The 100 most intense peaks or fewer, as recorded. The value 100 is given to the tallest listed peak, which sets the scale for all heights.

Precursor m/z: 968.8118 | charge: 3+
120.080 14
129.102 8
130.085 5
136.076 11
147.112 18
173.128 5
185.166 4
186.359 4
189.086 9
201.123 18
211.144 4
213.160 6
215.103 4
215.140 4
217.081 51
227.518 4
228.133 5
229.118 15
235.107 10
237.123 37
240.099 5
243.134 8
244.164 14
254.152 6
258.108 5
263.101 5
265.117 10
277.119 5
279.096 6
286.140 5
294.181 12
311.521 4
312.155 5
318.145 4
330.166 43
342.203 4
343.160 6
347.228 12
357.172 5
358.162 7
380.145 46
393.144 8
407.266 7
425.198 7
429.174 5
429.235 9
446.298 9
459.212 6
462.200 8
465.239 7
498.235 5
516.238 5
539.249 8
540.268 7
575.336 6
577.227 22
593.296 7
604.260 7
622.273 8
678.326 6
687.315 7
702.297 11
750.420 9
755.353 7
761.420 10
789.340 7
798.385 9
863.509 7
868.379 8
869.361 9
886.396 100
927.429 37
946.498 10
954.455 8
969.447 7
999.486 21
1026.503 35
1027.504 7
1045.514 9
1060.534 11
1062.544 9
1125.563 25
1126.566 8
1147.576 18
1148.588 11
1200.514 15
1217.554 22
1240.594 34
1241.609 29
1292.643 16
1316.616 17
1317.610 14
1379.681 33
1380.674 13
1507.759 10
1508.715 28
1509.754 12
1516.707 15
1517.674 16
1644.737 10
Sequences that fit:
1. ATVQFNHEVVDFEQLSNGQWEVTVK (confidence 99%)
Elemental formula: C130H194N34O42; Theoretical neutral mass: 2903.4090 Da; Share of listed intensity explained: 36%; Cleavages seen: 15 of 24; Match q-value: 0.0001; Neutral mass: 2903.414 Da; Termini: one end was not made by the enzyme; Residues the ladder does not order: A1-H7, F12-E13, G18-Q19, T23-V24
Assignments: 330.166: internal EVT, 927.429: b8, 1026.503: b9, 1240.594: b11, 1379.681: b24^2+, 1125.563: b10, 999.486: b18-18^2+, 1147.576: y10, 147.112: y1, 1516.707: b13, 244.164: a3, 120.080: F immonium, 347.228: y3, 1060.534: y9, 1148.588: y10 isotope, 1644.737: b14, 761.420: y6, 946.498: y8, 446.298: y4, 798.385: b7, 1045.514: y18-17^2+, 429.235: internal EVTV, 129.102: y1-18, 1126.566: b10 isotope, 465.239: y8-17^2+, 1027.504: b9 isotope, 254.152: b3-18, 575.336: y5, 130.085: y1-17, 312.155: internal EVT-18, 215.140: y4-17^2+

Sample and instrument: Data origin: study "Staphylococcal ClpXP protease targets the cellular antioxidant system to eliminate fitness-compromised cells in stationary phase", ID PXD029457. Derived from Staphylococcus aureus. Peptides were produced with trypsin as the protease. Instrument: Orbitrap Fusion Lumos.